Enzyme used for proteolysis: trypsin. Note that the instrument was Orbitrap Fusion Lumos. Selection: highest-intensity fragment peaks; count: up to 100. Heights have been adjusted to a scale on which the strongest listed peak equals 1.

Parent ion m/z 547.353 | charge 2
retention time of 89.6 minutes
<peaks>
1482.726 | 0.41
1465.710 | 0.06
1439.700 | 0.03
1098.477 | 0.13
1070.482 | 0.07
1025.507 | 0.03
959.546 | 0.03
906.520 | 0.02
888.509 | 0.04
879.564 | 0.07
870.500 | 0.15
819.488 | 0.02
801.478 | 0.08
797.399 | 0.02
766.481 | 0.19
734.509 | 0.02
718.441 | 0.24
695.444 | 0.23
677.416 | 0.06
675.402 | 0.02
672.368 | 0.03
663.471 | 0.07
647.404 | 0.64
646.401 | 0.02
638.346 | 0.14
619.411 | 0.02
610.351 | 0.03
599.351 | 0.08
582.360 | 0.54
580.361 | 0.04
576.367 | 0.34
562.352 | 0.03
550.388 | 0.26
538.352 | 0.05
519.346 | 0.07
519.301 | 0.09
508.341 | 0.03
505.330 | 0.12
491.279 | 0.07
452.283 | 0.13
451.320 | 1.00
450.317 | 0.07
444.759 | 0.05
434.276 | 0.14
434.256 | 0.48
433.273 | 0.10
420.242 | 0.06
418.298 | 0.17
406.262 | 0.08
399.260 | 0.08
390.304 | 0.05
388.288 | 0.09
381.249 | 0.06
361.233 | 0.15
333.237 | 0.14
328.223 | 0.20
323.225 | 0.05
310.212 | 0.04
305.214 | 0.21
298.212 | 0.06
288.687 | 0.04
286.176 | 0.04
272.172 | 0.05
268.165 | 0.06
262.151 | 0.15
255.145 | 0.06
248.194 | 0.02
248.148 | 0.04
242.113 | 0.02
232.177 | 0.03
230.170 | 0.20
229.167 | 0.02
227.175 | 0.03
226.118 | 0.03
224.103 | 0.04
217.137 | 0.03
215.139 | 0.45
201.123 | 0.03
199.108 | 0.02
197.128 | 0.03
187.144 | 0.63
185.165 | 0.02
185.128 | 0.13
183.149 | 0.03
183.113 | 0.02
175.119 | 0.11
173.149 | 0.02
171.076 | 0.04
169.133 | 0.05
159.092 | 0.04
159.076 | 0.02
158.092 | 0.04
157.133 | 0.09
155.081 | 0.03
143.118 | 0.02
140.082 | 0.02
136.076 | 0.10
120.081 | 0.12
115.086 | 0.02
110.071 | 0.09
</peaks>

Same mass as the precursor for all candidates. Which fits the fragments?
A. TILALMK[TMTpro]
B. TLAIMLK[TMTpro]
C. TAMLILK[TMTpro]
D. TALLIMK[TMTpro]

Option A. Count the b and y ions that match: 8 for A, 6 for B, 1 for C and 5 for D.

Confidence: secure, 98%
Fragment ions:
m/z 451.320: y1
m/z 187.144: a2
m/z 582.360: y2
m/z 215.139: b2
m/z 695.444: y3
m/z 305.214: whole tag
m/z 328.223: b3
m/z 766.481: y4
m/z 399.260: b4
m/z 879.564: y5
m/z 381.249: b4-H2O
m/z 298.212: internal-ILA
m/z 538.352: precursor-H2O++
m/z 310.212: b3-H2O
m/z 197.128: b2-H2O